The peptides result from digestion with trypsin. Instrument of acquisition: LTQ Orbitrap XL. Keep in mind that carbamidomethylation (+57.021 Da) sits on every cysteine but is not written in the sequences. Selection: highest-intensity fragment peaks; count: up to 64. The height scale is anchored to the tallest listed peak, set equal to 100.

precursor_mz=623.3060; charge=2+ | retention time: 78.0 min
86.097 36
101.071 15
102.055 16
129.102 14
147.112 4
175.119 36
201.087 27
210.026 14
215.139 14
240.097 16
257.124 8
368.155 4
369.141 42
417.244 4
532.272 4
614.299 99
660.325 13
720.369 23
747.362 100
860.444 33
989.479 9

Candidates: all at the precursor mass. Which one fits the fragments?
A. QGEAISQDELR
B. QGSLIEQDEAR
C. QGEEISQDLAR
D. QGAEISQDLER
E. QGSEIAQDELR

D (QGAEISQDLER). Matched fragment ions of the b and y series: 6 for A, 1 for B, 1 for C, 8 for D and 4 for E.

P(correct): 99%
Fragment annotation:
| m/z | ion |
|---|---|
| 86.10 | Imm-L/I |
| 101.07 | a1 |
| 102.06 | Imm-E |
| 175.12 | y1 |
| 201.09 | int. AE |
| 240.10 | b3-NH3 |
| 257.12 | b3 |
| 368.16 | b4-H2O |
| 369.14 | b4-NH3 |
| 417.24 | y3 |
| 532.27 | y4 |
| 614.30 | prec-H2O 2+ |
| 660.33 | y5 |
| 747.36 | y6 |
| 860.44 | y7 |
| 989.48 | y8 |